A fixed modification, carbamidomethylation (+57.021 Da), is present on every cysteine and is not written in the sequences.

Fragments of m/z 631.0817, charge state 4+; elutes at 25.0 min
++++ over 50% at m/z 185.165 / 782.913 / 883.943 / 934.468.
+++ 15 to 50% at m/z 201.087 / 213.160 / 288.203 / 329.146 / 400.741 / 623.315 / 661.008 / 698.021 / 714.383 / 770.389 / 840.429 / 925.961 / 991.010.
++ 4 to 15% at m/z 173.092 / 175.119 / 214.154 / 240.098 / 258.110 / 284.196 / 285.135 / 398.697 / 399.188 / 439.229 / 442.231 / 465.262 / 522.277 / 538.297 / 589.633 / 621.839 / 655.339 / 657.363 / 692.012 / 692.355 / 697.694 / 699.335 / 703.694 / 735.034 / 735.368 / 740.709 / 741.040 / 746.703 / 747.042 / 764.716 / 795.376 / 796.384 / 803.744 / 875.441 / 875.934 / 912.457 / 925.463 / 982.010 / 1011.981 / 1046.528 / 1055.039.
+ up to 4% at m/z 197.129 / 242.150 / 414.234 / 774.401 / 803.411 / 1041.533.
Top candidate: IVAEQLTSDHNAALEEVRQELR
Posterior probability: 0.99
Mods: none
Elemental formula: C106H177N33O38
Calculated monoisotopic mass: 2520.2932 Da
Explained intensity: 80%
Neutral mass: 2520.298 Da
Fragment matches: y1 at 175.12 | y2 at 288.20 | y6^2 at 400.74 | y7^2 at 465.26 | y10^2 at 621.84 | y11^2 at 657.36 | y12^2 at 714.38 | y13^2 at 782.91 | y13^3 at 522.28 | y14^2 at 840.43 | y15^2 at 883.94 | y15^3 at 589.63 | y16^2 at 934.47 | y16^3 at 623.32 | y17^2 at 991.01 | y17^3 at 661.01 | y18^2 at 1055.04 | y18^3 at 703.69 | y19^3 at 746.70 | y20^3 at 770.39 | y21^3 at 803.41 | b2 at 213.16 | b3 at 284.20 | y8-17 at 1041.53 | y13-17^2 at 774.40 | y16-18^2 at 925.46 | y16-17^2 at 925.96 | y17-18^2 at 982.01 | y18-17^2 at 1046.53 | a2 at 185.17 | internal-AE-28 at 173.09 | internal-AE at 201.09 | internal-QL-28 at 214.15 | internal-EQ-18 at 240.10 | internal-QL at 242.15 | internal-EQ at 258.11 | internal-AEQ at 329.15 | internal-AEQL at 442.23 | y19^3 13C at 747.04 | y21^3 13C at 803.74

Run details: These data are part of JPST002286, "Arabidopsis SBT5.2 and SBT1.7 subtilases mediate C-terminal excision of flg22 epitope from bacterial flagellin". The digestion used trypsin. Fragmentation by HCD; spectra measured on Q Exactive.